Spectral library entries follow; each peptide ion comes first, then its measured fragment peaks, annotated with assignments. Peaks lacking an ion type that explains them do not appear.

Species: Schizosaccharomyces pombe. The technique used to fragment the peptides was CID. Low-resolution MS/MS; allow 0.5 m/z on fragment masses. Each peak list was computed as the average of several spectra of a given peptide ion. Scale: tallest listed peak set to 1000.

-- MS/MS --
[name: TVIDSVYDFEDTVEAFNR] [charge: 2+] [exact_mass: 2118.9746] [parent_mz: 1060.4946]
        Mass           RA   annotation
--------------------------------------
      436.30          313         y(3)
      507.30          611         y(4)
      508.30          101     y(4) M+1
      597.30          129     b(6)-H2O
      615.40          120         b(6)
      636.40          967         y(5)
      637.40          136     y(5) M+1
      735.40          264         y(6)
      760.40          115     b(7)-H2O
      778.40          100         b(7)
      836.50          275         y(7)
      893.40          161         b(8)
      933.50           87     y(8)-H2O
      951.50          664         y(8)
      952.40          150     y(8) M+1
      960.40          212      y(16)++
     1022.40          126     b(9)-H2O
     1023.60           84 b(9)-H2O M+1
     1040.60          167         b(9)
     1080.40          261         y(9)
     1081.50           83     y(9) M+1
     1151.40          163    b(10)-H2O
     1169.50          174        b(10)
     1227.50          393        y(10)
     1228.50          142    y(10) M+1
     1284.60          171        b(11)
     1342.50          647        y(11)
     1343.60          260    y(11) M+1
     1367.60          103    b(12)-H2O
     1385.50          154        b(12)
     1386.60           83    b(12) M+1
     1466.50          383    b(13)-H2O
     1467.60          166 b(13)-H2O M+1
     1484.50          269        b(13)
     1485.60          145    b(13) M+1
     1487.60          102    y(12)-H2O
     1488.70           83 y(12)-H2O M+1
     1505.60         1000        y(12)
     1506.60          434    y(12) M+1
     1604.60          105        y(13)
     1613.70          377        b(14)
     1614.70          168    b(14) M+1
     1666.70          236    b(15)-H2O
     1667.60          116 b(15)-H2O M+1
     1684.60          281        b(15)
     1685.70          154    b(15) M+1
     1691.80          129        y(14)
     1806.80          110        y(15)
     1813.70          243    b(16)-H2O
     1814.70          149 b(16)-H2O M+1
     1831.70          420        b(16)
     1832.70          262    b(16) M+1
     1945.80          110        b(17)
Probability correct: 99%

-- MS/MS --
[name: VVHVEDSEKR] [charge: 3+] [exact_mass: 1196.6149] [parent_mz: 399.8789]
        Mass           RA   annotation
--------------------------------------
      158.10           38     y(1)-NH3
      171.20           79         a(2)
      175.20           48         y(1)
      199.10           47         b(2)
      260.20          209       y(4)++
      303.20           60         y(2)
      317.90           83       y(5)++
      334.00          842      y(8)+++
      336.20           53         b(3)
      367.00           98      y(9)+++
      382.10           81       y(6)++
      431.90          180       y(7)++
      500.40         1000       y(8)++
      550.00           81       y(9)++
      564.30           27         b(5)
      679.40           59         b(6)
      680.40           17     b(6) M+1
      763.30           36         y(6)
Probability correct: 99%

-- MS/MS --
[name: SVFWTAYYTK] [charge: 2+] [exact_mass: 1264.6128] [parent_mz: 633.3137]
        Mass           RA   annotation
--------------------------------------
      187.10           52         b(2)
      248.20           25         y(2)
      334.20          145         b(3)
      411.30          171         y(3)
      492.30           52         a(4)
      502.20           28     b(4)-H2O
      520.20          142         b(4)
      531.30          433   y(8)-H2O++
      540.30          832       y(8)++
      574.30          256         y(4)
      575.30           34     y(4) M+1
      603.30          136     b(5)-H2O
      604.40           65 b(5)-H2O M+1
      621.40          156         b(5)
      624.10          543      p-H2O++
      645.30          161         y(5)
      674.30           96     b(6)-H2O
      692.30           87         b(6)
      746.30          543         y(6)
      837.40          101     b(7)-H2O
      855.30           89         b(7)
      932.40          456         y(7)
      933.50           59     y(7) M+1
     1000.40           42     b(8)-H2O
     1018.30           45         b(8)
     1061.50           55     y(8)-H2O
     1079.40         1000         y(8)
     1080.40          144     y(8) M+1
     1101.50           39     b(9)-H2O
Probability correct: 99%